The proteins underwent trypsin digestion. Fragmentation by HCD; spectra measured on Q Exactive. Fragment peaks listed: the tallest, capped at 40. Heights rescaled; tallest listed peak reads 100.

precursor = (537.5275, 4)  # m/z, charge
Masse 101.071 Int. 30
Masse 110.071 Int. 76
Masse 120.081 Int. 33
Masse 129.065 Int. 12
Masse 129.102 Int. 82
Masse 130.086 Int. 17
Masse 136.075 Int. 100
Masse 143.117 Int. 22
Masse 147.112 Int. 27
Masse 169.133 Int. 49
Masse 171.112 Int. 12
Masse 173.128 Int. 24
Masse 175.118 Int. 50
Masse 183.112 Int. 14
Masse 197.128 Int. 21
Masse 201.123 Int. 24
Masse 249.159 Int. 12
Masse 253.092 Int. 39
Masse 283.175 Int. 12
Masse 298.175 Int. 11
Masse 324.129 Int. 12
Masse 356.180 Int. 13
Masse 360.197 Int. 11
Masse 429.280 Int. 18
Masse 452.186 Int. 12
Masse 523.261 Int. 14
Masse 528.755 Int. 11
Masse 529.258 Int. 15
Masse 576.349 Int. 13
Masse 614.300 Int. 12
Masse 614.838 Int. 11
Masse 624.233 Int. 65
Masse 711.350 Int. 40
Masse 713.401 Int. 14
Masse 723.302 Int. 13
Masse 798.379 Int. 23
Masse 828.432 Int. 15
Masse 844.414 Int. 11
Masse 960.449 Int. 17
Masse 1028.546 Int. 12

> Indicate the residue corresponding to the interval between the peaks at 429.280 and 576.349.
The step is 147.069; phenylalanine (F) has residue mass 147.068 and matches it.

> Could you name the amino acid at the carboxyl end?
K = lysine.

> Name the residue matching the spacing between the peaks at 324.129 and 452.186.
The peaks are 128.057 apart, matching glutamine (Q) with residue mass 128.059.

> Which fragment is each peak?
147.112 is y1 +K | 429.280 is y4 +PGK | 576.349 is y5 +F | 828.432 is y7 +HD | 1028.546 is y9 +TV | 614.838 is y11++ +TV | 253.092 is b2 +HD | 324.129 is b3 +A | 452.186 is b4 +Q | 624.233 is b6 +GD | 723.302 is b7 +V | 129.102 is y1-H2O | 130.086 is y1-NH3 | 283.175 is internal PGK | 298.175 is internal PVT | 101.071 is Q immonium | 110.071 is H immonium | 120.081 is F immonium

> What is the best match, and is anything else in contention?
HDAQGDVPVTVTVHDFPGKK 99%

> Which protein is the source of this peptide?
Complement C3 (C3, P01024, Homo sapiens), residues 47 to 66.

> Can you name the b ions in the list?
b2, b3, b4, b6 and b7.